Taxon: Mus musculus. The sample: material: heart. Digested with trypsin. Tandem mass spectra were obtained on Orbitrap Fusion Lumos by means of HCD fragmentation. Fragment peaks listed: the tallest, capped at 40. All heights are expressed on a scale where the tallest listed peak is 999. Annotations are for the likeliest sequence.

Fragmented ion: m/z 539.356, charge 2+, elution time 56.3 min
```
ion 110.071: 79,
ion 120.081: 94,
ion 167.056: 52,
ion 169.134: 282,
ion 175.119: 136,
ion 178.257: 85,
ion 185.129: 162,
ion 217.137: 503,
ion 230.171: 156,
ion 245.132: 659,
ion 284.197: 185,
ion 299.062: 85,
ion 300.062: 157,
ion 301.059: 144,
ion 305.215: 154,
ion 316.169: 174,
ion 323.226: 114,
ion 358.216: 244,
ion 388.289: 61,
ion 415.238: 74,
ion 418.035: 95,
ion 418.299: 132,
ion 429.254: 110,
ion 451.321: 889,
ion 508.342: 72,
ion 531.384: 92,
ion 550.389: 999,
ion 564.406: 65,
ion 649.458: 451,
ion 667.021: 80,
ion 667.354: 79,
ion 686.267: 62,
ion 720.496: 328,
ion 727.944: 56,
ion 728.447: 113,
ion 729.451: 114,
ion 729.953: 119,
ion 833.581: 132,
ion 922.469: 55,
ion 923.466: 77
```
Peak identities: y1 +K[TMTpro] 451.321, y2 +V 550.389, y3 +V 649.458, y4 +A 720.496, y5 +L 833.581, b2 +LM 245.132, b3 +L 358.216, b4 +A 429.254, a2 217.137, internal LA 185.129, internal LAV 284.197, internal MLA 316.169, internal MLAV 415.238, cleaved tag 305.215
Peptide matches:
#1 LMLAVVK[TMTpro]	98%
Modifications: a TMTpro tag on K7 | Calculated mass: 1076.6952 Da | Bond coverage: 5 of 6 | Neutral mass: 1076.697 Da